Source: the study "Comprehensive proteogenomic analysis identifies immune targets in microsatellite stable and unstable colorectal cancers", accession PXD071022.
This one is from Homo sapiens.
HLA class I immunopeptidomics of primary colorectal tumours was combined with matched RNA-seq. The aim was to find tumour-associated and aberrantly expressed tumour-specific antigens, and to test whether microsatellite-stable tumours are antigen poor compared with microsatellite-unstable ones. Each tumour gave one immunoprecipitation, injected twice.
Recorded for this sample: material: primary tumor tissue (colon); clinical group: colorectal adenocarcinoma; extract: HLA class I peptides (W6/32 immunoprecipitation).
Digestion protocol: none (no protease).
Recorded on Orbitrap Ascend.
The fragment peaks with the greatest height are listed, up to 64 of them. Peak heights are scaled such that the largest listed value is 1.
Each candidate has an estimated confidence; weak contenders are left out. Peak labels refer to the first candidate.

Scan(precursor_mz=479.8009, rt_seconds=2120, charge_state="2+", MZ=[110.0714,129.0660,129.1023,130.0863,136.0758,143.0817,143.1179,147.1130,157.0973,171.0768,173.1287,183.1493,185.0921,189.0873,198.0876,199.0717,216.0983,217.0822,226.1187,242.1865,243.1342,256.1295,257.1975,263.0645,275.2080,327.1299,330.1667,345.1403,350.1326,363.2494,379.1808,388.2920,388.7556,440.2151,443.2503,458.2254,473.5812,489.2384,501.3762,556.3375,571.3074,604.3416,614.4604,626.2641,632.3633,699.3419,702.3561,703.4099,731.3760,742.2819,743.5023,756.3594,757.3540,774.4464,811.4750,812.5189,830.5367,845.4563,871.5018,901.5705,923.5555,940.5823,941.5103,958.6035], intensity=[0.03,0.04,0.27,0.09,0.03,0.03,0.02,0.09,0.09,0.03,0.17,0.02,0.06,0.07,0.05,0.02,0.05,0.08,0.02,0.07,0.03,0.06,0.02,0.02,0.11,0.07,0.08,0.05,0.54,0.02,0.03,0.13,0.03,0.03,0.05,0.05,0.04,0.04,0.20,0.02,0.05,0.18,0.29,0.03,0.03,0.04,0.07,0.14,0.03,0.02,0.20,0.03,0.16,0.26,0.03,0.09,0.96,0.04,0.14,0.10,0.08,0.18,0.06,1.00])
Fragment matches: 129.0660 b2, 129.1023 y1-H2O, 130.0863 y1-NH3, 147.1130 y1, 198.0876 b3-H2O, 216.0983 b3, 257.1975 y2-H2O, 275.2080 y2, 327.1299 b4-H2O, 330.1667 SEI internal, 345.1403 b4, 363.2494 y6-H2O^2, 388.2920 y3, 440.2151 b5-H2O, 443.2503 SEII internal, 458.2254 b5, 501.3762 y4, 571.3074 b6, 614.4604 y5, 743.5023 y6, 812.5189 y7-H2O, 830.5367 y7, 901.5705 y8
Top hit: GASEIILKK
P(correct): 60%
Also possible: GASEILLKK (confidence 40%)